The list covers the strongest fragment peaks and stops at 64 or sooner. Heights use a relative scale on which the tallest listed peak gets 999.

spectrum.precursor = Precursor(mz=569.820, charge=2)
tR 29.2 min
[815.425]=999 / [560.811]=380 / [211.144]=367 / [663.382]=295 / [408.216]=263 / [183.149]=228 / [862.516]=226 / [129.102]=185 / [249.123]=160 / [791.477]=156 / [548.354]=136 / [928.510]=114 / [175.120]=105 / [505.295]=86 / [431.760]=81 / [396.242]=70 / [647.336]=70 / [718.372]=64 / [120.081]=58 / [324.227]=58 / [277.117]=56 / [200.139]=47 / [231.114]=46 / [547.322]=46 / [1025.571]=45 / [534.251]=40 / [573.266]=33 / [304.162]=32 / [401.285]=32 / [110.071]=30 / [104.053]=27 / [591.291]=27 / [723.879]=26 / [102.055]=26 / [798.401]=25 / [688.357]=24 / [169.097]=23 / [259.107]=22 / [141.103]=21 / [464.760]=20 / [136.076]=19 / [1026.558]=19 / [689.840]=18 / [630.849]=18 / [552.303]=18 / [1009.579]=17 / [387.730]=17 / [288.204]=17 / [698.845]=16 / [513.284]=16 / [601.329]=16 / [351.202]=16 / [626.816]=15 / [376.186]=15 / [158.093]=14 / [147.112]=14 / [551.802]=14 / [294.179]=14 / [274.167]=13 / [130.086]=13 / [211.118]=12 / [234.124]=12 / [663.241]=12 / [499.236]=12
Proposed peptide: EFAKDFLLR
Probability: 90%
Calculated monoisotopic mass: 1137.6182 Da
Intensity explained: 39%
Bonds covered: 8 of 8
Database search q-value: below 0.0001
Species: Akkermansia muciniphila
Fragment assignments: a1 102.055; Imm-F 120.081; y1-NH3 158.093; y1 175.120; a2 249.123; b2-H2O 259.107; b2 277.117; y2 288.204; int. DFL 376.186; y6-NH3 2+ 387.730; y6 2+ 396.242; y3 401.285; y7 2+ 431.760; y8 2+ 505.295; y4 548.354; p-H2O 2+ 560.811; b5-H2O 573.266; y5 663.382; y6 791.477; y7 862.516; y8 1009.579
Looks chimeric with: LPIPALTEER [z=2] - b2 211.144; y2 304.162; b3 324.227; y4 534.251; y5 647.336; y6 718.372; y7 815.425; y8 928.510

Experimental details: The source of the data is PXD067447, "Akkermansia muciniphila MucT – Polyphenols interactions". Taxonomy: Akkermansia muciniphila ATCC BAA-835. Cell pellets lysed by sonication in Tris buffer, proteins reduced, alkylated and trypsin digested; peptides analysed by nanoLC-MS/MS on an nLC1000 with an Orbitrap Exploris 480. Sample details: strain: MucT (ATCC BAA-835); material: cells; medium: basal medium; treatment: vehicle control; time: 21 h. Proteins were digested with trypsin. Recorded with HCD fragmentation (instrument: Orbitrap Exploris 480).